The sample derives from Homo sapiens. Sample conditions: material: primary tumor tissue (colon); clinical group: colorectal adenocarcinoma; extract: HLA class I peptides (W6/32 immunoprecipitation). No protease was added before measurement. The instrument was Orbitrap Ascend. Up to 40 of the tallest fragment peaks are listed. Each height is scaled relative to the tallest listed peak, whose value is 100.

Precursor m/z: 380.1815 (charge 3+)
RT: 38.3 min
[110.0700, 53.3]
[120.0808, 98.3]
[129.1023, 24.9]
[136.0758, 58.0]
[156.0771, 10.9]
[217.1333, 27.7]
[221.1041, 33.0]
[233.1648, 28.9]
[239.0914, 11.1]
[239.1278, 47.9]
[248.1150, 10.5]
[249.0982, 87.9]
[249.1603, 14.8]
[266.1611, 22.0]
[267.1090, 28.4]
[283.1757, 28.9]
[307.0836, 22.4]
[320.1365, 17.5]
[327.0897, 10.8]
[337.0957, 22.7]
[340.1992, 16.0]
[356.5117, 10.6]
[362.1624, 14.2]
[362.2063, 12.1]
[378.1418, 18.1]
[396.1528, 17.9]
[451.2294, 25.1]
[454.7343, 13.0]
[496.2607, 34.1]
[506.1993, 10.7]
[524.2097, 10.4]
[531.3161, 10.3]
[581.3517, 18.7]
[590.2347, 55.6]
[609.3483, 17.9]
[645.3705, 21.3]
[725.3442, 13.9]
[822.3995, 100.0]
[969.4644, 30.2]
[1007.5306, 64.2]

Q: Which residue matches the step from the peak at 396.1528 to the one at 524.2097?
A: The difference is 128.0569, which corresponds to glutamine (Q), residue mass 128.0586.

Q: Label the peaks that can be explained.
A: y3 at 340.20, b2 at 267.11, b3 at 396.15, b4 at 524.21, y4-NH3 at 451.23, b2-H2O at 249.10, b3-H2O at 378.14, b4-H2O at 506.20, H immonium at 110.07, F immonium at 120.08

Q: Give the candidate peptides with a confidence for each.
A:
  EHEQFQHAI [99%]

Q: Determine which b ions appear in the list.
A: b2, b3 and b4.

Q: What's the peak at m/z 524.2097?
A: m/z 524.2097 is identified as b4, representing the first 4 residues (EHEQ), charge 1+.